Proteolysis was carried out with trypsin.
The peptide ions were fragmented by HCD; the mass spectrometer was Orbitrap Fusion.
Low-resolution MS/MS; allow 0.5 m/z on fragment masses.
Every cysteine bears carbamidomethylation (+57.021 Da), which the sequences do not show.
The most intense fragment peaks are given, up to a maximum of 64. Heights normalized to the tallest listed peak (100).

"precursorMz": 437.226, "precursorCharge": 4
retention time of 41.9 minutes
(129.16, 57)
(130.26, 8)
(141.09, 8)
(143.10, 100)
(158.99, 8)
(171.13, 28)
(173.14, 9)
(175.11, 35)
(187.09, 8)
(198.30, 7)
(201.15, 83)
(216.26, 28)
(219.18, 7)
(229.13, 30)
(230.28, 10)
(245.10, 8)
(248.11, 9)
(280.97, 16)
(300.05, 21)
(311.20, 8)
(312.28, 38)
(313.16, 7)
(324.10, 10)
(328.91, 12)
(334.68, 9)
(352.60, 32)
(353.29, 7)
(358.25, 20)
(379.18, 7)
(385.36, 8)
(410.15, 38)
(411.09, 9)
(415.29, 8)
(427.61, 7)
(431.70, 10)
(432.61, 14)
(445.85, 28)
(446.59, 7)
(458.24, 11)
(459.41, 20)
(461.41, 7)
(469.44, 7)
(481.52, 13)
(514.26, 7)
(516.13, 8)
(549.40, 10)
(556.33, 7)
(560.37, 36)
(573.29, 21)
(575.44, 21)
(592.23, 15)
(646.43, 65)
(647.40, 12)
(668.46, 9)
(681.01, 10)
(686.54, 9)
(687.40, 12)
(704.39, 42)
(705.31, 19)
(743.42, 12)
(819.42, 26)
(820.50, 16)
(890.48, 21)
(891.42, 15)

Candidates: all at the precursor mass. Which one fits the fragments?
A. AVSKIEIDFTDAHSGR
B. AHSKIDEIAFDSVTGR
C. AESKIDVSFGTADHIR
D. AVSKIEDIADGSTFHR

Answer D: AVSKIEDIADGSTFHR.

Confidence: 99%
Marked peaks: 143.10 a2, 171.13 b2, 175.11 y1, 312.28 y2, 358.25 a4, 410.15 y7++, 445.85 y8++, 459.41 y3, 560.37 y4, 647.40 y5, 681.01 y12++, 687.40 y6-NH3, 704.39 y6, 705.31 y6 isotope, 743.42 b7, 819.42 y7, 820.50 y7 isotope, 890.48 y8, 891.42 y8 isotope